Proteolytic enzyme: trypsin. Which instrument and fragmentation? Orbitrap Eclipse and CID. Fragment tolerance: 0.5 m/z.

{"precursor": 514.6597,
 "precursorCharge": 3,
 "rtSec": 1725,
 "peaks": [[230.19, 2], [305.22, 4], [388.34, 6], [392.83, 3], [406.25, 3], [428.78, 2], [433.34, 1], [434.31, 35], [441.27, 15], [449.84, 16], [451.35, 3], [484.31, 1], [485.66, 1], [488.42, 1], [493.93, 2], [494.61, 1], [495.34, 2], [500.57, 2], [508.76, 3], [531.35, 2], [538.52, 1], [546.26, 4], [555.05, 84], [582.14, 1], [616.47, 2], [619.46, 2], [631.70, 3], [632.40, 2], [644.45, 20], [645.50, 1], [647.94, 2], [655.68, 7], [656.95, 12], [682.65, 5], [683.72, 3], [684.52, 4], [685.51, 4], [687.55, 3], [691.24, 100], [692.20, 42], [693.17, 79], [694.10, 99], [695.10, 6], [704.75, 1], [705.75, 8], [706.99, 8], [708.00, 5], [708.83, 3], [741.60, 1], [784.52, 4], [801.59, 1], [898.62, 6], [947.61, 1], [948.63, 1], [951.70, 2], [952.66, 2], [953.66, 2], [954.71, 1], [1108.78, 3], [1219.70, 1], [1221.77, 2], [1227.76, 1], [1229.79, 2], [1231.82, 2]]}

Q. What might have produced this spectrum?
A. (+304.21)-EPLPPPRK(+304.21)
How sure: near certain, 99%

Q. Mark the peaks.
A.
y1 +K(+304.21)	451.35
y5	898.62
y5++	449.84
y7 +PL	1108.78
y7++	555.05
b1 +(+304.21)-E	434.31
b2 +P	531.35
b3 +L	644.45
y3-NH3	687.55
y4-NH3	784.52
a1	406.25
y5-NH3++ or y5-H2O++	441.27
prec-H2O+++	508.76
b3 iso1	645.50

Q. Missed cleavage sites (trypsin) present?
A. Uncut after R7; total 1.

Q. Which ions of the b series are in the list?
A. b1, b2 and b3.

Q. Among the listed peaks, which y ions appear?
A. y1, y5 and y7.

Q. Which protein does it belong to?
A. Pre-mRNA-splicing factor ISY1 homolog (ISY1, Q9ULR0), residues 139 to 146.